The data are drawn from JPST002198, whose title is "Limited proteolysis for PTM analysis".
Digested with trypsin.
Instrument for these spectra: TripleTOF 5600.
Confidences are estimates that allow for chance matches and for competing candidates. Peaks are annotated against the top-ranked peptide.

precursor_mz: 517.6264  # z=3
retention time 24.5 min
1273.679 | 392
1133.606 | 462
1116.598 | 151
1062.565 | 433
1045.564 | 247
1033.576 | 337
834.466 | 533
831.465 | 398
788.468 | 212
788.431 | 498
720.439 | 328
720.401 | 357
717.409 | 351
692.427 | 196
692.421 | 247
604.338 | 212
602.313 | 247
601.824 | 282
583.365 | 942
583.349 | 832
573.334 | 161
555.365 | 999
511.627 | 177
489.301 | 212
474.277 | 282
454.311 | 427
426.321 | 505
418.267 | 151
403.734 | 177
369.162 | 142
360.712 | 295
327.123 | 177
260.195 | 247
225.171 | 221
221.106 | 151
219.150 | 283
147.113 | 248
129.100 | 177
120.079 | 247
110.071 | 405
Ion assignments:
y1 +K	147.11
y2 +I	260.20
y4 +SA	418.27
y5 +A	489.30
y6 +D	604.34
y7 +L	717.41
y8 +N	831.47
b4	454.31
b5 +E	583.35
b6++ +H	360.71
b7 +N	834.47
b8++ +L	474.28
b9 +D	1062.57
b10 +A	1133.61
b4-NH3++	219.15
b10-NH3	1116.60
b11-H2O++	601.82
b11-NH3++	602.31
b12-H2O	1273.68
a4	426.32
a5	555.37
prec-H2O+++	511.63
imm H	110.07
Candidate peptides:
* RLLAEHNLDASAIK - very strong, 99%
Theoretical neutral mass: 1549.8576 Da
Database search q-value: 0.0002
Taxon: Escherichia coli